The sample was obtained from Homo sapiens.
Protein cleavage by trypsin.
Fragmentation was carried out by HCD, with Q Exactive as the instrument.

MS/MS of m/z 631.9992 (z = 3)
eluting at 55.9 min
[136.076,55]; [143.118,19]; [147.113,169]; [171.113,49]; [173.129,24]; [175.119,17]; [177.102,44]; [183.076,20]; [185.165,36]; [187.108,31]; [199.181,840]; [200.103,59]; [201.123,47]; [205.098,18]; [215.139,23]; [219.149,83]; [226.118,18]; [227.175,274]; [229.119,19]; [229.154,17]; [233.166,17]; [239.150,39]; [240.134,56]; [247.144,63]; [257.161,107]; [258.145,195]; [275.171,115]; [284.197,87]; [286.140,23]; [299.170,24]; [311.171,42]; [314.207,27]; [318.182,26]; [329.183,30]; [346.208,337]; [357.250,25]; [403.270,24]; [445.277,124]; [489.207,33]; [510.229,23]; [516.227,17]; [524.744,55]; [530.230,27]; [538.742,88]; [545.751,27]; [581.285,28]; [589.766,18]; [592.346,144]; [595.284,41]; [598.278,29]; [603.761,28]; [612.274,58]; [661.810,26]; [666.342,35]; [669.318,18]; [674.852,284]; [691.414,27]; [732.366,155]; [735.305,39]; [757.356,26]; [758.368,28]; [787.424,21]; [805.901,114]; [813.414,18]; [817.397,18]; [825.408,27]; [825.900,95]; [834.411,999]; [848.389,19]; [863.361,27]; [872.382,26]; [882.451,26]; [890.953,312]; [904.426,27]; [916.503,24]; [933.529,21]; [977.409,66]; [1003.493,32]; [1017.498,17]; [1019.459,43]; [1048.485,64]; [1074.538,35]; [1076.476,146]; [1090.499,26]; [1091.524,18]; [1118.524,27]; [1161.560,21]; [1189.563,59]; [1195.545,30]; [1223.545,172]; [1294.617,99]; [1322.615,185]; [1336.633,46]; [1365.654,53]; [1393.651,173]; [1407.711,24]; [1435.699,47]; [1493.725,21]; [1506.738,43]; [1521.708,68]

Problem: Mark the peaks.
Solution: 147.113 [y1], 275.171 [y2], 346.208 [y3], 445.277 [y4], 592.346 [y5], 691.414 [y6], 674.852 [y12 2+], 732.366 [y13 2+], 805.901 [y14 2+], 834.411 [y15 2+], 890.953 [y16 2+], 227.175 [b2], 284.197 [b3], 257.161 [y2-H2O], 258.145 [y2-NH3], 329.183 [y3-NH3], 666.342 [y12-NH3 2+], 825.408 [y15-H2O 2+], 825.900 [y15-NH3 2+], 199.181 [a2], 143.118 [int. LG-CO], 171.113 [int. LG], 177.102 [int. GF-CO], 200.103 [int. AQ], 205.098 [int. GF], 219.149 [int. VF-CO], 247.144 [int. VF], 299.170 [int. VAQ], 318.182 [int. LGF]

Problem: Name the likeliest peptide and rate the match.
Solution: ILGFDGSRDQNVFVAQK - firm

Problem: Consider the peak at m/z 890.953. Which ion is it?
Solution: At m/z 890.953: y16 2+, corresponding to the last 16 residues (LGFDGSRDQNVFVAQK), charge 2+.